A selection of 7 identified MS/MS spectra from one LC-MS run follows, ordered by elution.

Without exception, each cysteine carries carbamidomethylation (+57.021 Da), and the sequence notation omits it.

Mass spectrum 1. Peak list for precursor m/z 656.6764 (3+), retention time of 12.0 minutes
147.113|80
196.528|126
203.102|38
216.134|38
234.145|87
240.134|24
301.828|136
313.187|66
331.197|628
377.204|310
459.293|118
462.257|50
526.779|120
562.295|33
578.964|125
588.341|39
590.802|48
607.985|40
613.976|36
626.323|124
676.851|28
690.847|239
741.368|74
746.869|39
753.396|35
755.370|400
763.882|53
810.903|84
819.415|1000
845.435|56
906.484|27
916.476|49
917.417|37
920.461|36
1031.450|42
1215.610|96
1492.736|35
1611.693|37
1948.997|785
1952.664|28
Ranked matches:
1. RVRPEDVAEAGAEEKPSK (99%)
Calculated mass: 1967.0072 Da
Precursor error: +0.1 ppm
From protein: ubiquitinyl hydrolase 1 (SMACR_12609, A0A8S8ZXM1)
Location: 898-915
Organism: Sordaria macrospora
Measured neutral mass: 1967.007 Da
Identified fragments: y1 at 147.113, y2 at 234.145, y3 at 331.197, y4 at 459.293, y5 at 588.341, y8 at 845.435, y9 at 916.476, y12 at 1215.610, b6 at 753.396, b6^2 at 377.204, b8^2 at 462.257, b9^2 at 526.779, b10^2 at 562.295, b11^2 at 590.802, b12^2 at 626.323, b13^2 at 690.847, b14^2 at 755.370, b15^2 at 819.415, y2-H2O at 216.134, y3-H2O at 313.187, b8-NH3 at 906.484, b15-NH3^2 at 810.903

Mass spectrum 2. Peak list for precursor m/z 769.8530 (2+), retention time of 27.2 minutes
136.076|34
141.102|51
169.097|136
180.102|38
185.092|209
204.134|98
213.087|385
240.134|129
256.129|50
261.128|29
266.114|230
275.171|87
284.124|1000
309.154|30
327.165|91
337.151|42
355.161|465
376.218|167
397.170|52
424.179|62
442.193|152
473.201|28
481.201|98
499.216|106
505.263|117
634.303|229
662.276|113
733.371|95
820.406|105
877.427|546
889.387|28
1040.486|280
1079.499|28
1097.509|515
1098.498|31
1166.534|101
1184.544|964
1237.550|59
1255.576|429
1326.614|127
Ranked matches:
1. DPAASGYGSVEETAGK (99%)
Calculated mass: 1537.6896 Da
Precursor error: +1.2 ppm
From protein: Uncharacterized protein (SMACR_03041, A0A8S8ZVW5)
Location: 72-87
Organism: Sordaria macrospora
Measured neutral mass: 1537.691 Da
Identified fragments: y2 at 204.134, y3 at 275.171, y4 at 376.218, y5 at 505.263, y6 at 634.303, y7 at 733.371, y8 at 820.406, y9 at 877.427, y10 at 1040.486, y11 at 1097.509, y12 at 1184.544, y13 at 1255.576, y14 at 1326.614, b2 at 213.087, b3 at 284.124, b4 at 355.161, b5 at 442.193, b6 at 499.216, b7 at 662.276, y11-H2O at 1079.499, y12-H2O at 1166.534, b3-H2O at 266.114, b4-H2O at 337.151, b5-H2O at 424.179, b6-H2O at 481.201, a2 at 185.092, a3 at 256.129, a4 at 327.165, internal PA-CO at 141.102, internal PA at 169.097, internal PAA at 240.134, imm Y at 136.076

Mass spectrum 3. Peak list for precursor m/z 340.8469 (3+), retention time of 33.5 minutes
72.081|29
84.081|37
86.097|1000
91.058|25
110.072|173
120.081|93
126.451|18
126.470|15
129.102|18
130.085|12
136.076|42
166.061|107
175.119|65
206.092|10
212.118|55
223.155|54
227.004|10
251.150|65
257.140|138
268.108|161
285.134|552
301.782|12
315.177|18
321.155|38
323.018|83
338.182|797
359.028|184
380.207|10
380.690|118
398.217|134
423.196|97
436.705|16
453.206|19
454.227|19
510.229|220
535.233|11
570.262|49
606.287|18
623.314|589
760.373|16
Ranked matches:
1. IFHLGDYR (99%)
Calculated mass: 1019.5189 Da
Precursor error: +0.0 ppm
From protein: 6-phosphofructo-2-kinase domain-containing protein (SMACR_03247, A0A8S9A1F6)
Location: 87-94
Organism: Sordaria macrospora
Measured neutral mass: 1019.519 Da
Identified fragments: y1 at 175.119, y2 at 338.182, y3 at 453.206, y4 at 510.229, y5 at 623.314, y6 at 760.373, y6^2 at 380.690, y7^2 at 454.227, b3 at 398.217, y2-NH3 at 321.155, y5-NH3 at 606.287, b3-H2O at 380.207, internal HL-CO at 223.155, internal HL at 251.150, internal FH-CO at 257.140, internal FH at 285.134, internal HLGD at 423.196, imm L/I at 86.097, imm H at 110.072, imm F at 120.081, imm Y at 136.076

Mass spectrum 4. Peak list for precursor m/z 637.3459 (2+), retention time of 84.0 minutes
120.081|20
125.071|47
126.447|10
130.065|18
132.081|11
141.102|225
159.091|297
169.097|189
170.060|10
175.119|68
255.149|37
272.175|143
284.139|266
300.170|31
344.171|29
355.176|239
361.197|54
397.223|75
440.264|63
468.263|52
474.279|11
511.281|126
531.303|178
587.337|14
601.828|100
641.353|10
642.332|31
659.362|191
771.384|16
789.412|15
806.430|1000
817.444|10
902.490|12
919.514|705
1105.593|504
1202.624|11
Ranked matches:
1. APWIFQGIWR (99%)
Calculated mass: 1272.6768 Da
Precursor error: +0.4 ppm
From protein: CRAL-TRIO domain-containing protein (SMACR_05913, A0A8S8ZZF9)
Location: 475-484
Organism: Sordaria macrospora
Measured neutral mass: 1272.677 Da
Identified fragments: y1 at 175.119, y2 at 361.197, y3 at 474.279, y4 at 531.303, y5 at 659.362, y6 at 806.430, y7 at 919.514, y8 at 1105.593, y9^2 at 601.828, b2 at 169.097, b3 at 355.176, b4 at 468.263, y2-NH3 at 344.171, y5-NH3 at 642.332, y7-NH3 at 902.490, a2 at 141.102, a4 at 440.264, internal WI-CO at 272.175, internal PW at 284.139, internal WI at 300.170, internal PWI at 397.223, imm F at 120.081, imm W at 159.091

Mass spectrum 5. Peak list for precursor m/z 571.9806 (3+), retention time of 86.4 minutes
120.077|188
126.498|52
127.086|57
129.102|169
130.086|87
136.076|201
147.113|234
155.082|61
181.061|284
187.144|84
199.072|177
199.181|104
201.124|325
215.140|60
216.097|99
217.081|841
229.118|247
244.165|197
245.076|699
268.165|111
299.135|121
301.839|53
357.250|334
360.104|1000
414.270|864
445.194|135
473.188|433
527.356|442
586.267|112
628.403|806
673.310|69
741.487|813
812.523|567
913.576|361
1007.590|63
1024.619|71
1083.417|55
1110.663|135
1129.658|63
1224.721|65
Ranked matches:
1. DEDILSQTALTLGPLK (99%)
Calculated mass: 1712.9196 Da
Precursor error: +0.2 ppm
From protein: Ubiquitin carboxyl-terminal hydrolase (SMACR_00977, A0A8S8ZP99)
Location: 217-232
Organism: Sordaria macrospora
Measured neutral mass: 1712.920 Da
Identified fragments: y1 at 147.113, y3 at 357.250, y4 at 414.270, y5 at 527.356, y6 at 628.403, y7 at 741.487, y8 at 812.523, y9 at 913.576, b2 at 245.076, b3 at 360.104, b4 at 473.188, b5 at 586.267, b6 at 673.310, y1-H2O at 129.102, y1-NH3 at 130.086, y11-H2O at 1110.663, y12-NH3 at 1224.721, a2 at 217.081, a4 at 445.194, internal GP-CO at 127.086, internal GP at 155.082, internal LT-CO at 187.144, internal LS at 201.124, internal LT at 215.140, internal SQ at 216.097, internal DI at 229.118, internal LGP at 268.165

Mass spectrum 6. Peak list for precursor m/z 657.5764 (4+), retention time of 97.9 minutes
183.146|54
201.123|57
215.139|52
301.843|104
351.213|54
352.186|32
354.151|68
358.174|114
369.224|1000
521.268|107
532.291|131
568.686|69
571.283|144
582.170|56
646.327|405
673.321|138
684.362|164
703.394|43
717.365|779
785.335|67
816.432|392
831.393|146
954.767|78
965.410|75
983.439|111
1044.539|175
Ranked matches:
1. LSSESTSQYLSSALEDIVANYPPR (90%)
Calculated mass: 2626.2762 Da
Precursor error: +0.1 ppm
From protein: Uncharacterized protein (SMACR_08024, A0A8S8ZP61)
Location: 18-41
Organism: Sordaria macrospora
Measured neutral mass: 2626.276 Da
Identified fragments: y3 at 369.224, y4 at 532.291, y5 at 646.327, y6 at 717.365, y7 at 816.432, y9 at 1044.539, b2 at 201.123, b9 at 983.439, y3-H2O at 351.213, b9-H2O at 965.410, internal YPP at 358.174

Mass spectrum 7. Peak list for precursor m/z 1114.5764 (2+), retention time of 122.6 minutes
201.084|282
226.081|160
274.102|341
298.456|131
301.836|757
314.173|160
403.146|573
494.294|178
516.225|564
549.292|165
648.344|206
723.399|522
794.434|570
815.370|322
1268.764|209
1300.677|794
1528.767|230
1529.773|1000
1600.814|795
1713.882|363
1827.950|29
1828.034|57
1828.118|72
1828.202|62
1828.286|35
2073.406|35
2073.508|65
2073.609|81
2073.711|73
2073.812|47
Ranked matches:
1. SDAEILADITEYLATQYALK (90%)
Calculated mass: 2227.1260 Da
Precursor error: +5.5 ppm
From protein: G domain-containing protein (SMACR_05289, A0A8S8ZJY5)
Location: 25-44
Organism: Sordaria macrospora
Measured neutral mass: 2227.138 Da
Identified fragments: y4 at 494.294, y6 at 723.399, y7 at 794.434, y11 at 1300.677, y13 at 1528.767, b3 at 274.102, b4 at 403.146, b5 at 516.225, b8 at 815.370, internal AE at 201.084

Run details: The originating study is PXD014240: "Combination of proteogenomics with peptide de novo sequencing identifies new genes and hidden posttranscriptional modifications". The sample was taken from Sordaria macrospora. Experimental condition: strain: R19027 (wild type); genotype: wild type; genome: PRJNA391581; material: mycelium; time: 7 days; medium: BMM liquid medium; method: trypsin digestion, pH 8. The digest was prepared with trypsin.